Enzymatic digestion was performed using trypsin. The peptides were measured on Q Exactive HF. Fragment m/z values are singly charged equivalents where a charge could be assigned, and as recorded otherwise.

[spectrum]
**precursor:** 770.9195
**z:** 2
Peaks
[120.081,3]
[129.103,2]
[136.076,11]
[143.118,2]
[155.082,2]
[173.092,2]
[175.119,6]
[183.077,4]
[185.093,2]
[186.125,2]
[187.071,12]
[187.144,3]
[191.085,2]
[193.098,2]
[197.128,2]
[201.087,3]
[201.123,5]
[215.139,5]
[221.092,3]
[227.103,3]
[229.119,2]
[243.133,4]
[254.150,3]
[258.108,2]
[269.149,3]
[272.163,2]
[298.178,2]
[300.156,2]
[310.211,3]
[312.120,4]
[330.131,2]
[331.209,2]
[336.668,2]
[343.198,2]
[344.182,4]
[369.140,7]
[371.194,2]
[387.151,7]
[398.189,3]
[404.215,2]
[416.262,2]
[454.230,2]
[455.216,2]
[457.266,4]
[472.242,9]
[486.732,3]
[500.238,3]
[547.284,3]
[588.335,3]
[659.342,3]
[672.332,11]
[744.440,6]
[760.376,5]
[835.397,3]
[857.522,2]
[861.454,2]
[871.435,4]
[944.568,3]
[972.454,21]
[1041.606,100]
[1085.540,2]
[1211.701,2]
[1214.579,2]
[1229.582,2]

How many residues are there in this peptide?
16 amino acid residues.

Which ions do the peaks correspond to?
y1: 175.119
y4: 416.262
y8: 744.440
y9: 857.522
y11: 1041.606
b2: 201.087
b3: 330.131
b4: 387.151
b5: 500.238
b2-H2O: 183.077
b3-H2O: 312.120
b4-H2O: 369.140
a2: 173.092
a5: 472.242
int PS: 185.093
int EG: 187.071
int SL: 201.123
int LSA-H2O: 254.150
int AEG: 258.108
int LSA: 272.163
int IPS: 298.178
int EGI: 300.156
int LSAA: 343.198
int AEGI: 371.194

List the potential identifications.
  EAEGIPSLSAAVGALR, 0.99

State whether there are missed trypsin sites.
Count: 0.

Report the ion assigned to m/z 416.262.
Assignment for m/z 416.262: y4, i.e. the last 4 residues (GALR), charge 1+.

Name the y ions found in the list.
y1, y4, y8, y9 and y11.

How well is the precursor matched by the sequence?
Error in ppm: -0.8 (calculated m/z 770.9201).